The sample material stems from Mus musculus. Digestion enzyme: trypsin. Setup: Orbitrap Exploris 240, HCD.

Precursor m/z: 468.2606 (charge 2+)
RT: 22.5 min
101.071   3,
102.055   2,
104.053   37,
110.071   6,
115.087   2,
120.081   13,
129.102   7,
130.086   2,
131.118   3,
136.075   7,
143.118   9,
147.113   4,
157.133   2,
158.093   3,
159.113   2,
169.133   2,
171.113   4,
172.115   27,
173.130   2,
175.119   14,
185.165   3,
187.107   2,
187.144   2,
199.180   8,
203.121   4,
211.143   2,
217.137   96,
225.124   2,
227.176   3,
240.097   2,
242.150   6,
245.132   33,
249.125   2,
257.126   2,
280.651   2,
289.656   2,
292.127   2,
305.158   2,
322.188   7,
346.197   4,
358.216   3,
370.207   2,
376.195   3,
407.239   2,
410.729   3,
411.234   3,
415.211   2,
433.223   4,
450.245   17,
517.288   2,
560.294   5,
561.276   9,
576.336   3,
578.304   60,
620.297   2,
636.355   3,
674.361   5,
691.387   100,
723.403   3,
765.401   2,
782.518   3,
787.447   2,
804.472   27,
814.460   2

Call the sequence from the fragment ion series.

Neutral precursor mass: 934.507 Da, from m/z 468.2606 at charge 2+.

The y series goes from the C-terminus, and its starting value is water plus a proton (19.018):
y1 175.119: +156.101 = R
y2 322.188: +147.069 = F
y3 450.245: +128.057 = Q
y4 578.304: +128.059 = Q
y5 691.387: +113.083 = L/I
y6 804.472: +113.085 = L/I
Going from the last y ion to the whole peptide (MH+): 131.04 = M

b series, N-terminal residue first, counted from a proton (1.007):
b2 245.132: +244.125 = a gap that fits F + P, or L/I + M (order open)
b3 358.216: +113.084 = L/I

MLIQQFR, calculated mass 934.506 Da, is the peptide that was matched. The ladders do not distinguish L from I.

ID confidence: 99%
Peak annotations: 175.119 y1, 322.188 y2, 450.245 y3, 578.304 y4, 289.656 y4 2+, 691.387 y5, 346.197 y5 2+, 804.472 y6, 245.132 b2, 358.216 b3, 158.093 y1-NH3, 305.158 y2-NH3, 433.223 y3-NH3, 560.294 y4-H2O, 561.276 y4-NH3, 674.361 y5-NH3, 787.447 y6-NH3, 217.137 a2, 199.180 int LI-CO, 227.176 int LI, 242.150 int IQ, 257.126 int QQ, 370.207 int IQQ, 101.071 imm Q, 104.053 imm M, 120.081 imm F